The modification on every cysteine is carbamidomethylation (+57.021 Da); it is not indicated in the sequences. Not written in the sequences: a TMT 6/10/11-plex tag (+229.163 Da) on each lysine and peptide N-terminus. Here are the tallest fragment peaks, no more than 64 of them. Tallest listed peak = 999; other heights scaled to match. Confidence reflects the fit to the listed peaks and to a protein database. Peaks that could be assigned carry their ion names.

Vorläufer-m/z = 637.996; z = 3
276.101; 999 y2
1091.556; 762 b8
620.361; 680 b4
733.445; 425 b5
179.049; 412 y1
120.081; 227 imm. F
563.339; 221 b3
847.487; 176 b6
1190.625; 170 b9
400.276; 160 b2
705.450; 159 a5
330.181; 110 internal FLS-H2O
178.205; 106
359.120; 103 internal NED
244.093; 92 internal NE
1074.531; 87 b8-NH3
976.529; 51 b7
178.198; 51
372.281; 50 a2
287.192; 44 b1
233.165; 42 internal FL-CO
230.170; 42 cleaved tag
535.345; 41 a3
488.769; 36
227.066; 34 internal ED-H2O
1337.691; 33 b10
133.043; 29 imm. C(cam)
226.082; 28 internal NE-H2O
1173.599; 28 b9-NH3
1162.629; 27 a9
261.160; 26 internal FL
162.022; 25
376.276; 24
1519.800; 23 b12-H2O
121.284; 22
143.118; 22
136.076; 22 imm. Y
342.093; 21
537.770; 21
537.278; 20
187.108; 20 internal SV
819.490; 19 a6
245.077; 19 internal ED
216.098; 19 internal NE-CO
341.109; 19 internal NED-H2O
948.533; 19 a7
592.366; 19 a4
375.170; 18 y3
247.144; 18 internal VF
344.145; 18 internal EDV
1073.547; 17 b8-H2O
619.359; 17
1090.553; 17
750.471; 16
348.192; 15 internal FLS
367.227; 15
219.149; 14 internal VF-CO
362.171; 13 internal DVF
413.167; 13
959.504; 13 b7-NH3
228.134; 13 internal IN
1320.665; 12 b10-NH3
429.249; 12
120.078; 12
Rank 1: GLYGINEDVFLSVPC, 99%
Elemental formula: C84[13C]4H135N18[15N]O26S
Backbone bonds with an ion: 13 of 14
From protein: L-lactate dehydrogenase A chain (Ldha, P06151)
Species: Mus musculus
Measured neutral mass: 1910.966 Da
Cleavage: one end was not made by the enzyme
Residues whose order the peaks leave open: L11-S12

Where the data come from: The sample is from Mus musculus. Peptides were produced with trypsin as the protease. Instrument: Orbitrap Fusion Lumos; fragmentation: HCD.